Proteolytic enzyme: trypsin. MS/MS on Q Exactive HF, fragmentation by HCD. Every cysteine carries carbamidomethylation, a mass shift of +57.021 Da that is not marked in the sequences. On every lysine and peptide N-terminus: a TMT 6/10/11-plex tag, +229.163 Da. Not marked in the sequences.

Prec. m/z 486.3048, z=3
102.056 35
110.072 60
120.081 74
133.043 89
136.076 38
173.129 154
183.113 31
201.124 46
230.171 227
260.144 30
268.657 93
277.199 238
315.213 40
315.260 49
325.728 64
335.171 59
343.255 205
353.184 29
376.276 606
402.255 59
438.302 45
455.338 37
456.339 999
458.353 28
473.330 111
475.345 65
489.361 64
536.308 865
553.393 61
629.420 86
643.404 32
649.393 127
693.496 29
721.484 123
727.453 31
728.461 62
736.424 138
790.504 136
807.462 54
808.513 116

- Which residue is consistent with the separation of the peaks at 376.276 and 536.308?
  Here the gap is 160.032, a match for cysteine (C) with carbamidomethylation with its residue mass of 160.031.

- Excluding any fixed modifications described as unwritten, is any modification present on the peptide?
  No.

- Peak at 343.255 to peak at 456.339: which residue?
  Here the gap is 113.084, a match for leucine or isoleucine (L/I) with its residue mass of 113.084.

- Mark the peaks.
  376.276 (y1+ +K), 536.308 (y2+ +C), 268.657 (y2++), 649.393 (y3+ +L), 736.424 (y4+ +S), 807.462 (y5+ +A), 343.255 (b1+ +I), 456.339 (b2+ +L), 553.393 (b3+ +P), 721.484 (b5+ +PA), 808.513 (b6+ +S), 260.144 (y2-NH3++), 790.504 (b6-H2O+), 315.260 (a1+), 173.129 (internal SL-CO), 183.113 (internal SL-H2O), 201.124 (internal SL), 353.184 (internal PPAS), 133.043 (immonium C(cam)), 230.171 (tag ion)

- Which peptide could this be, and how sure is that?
  ILPPASLCK, firm, 99%

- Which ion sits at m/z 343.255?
  Identity of m/z 343.255: b1+ - the first residue (I), charge 1+.

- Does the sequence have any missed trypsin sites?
  None.

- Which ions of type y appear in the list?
  y1, y2, y3, y4 and y5.